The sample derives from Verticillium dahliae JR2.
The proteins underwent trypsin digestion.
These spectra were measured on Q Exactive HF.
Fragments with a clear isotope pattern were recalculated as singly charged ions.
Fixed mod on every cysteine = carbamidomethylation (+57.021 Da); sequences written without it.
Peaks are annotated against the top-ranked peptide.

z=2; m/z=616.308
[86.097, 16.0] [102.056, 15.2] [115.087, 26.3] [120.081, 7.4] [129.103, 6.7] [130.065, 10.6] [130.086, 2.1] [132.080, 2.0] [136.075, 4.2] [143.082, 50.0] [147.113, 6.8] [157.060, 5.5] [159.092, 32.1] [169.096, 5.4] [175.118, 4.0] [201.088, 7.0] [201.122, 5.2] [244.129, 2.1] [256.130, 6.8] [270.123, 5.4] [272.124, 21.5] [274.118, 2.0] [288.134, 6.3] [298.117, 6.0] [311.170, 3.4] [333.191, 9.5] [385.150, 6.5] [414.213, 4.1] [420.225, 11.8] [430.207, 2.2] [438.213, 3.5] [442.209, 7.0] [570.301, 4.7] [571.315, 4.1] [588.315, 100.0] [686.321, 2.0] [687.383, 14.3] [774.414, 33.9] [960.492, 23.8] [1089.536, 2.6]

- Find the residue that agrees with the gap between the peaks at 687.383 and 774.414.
  The step is 87.031; serine (S) has residue mass 87.032 and matches it.

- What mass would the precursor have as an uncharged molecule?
  1230.601 Da = 2 × (m/z − 1.00728).

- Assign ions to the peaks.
  147.113 -> y1; 333.191 -> y2; 420.225 -> y3; 588.315 -> y5; 687.383 -> y6; 774.414 -> y7; 960.492 -> y8; 1089.536 -> y9; 143.082 -> b2; 272.124 -> b3; 129.103 -> y1-H2O; 130.086 -> y1-NH3; 570.301 -> y5-H2O; 115.087 -> a2; 244.129 -> a3; 169.096 -> int PA; 201.088 -> int AE; 256.130 -> int PAS; 274.118 -> int WS; 442.209 -> int PASW; 102.056 -> Imm-E; 159.092 -> Imm-W

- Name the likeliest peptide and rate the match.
  AAEWSVPASWK
Match confidence: secure, 99%

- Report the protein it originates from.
  Nitroreductase domain-containing protein (BJF96_g9253, A0A2J8DG38), residues 164 to 174.

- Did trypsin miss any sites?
  There are none.

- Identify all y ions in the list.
  y1, y2, y3, y5, y6, y7, y8 and y9.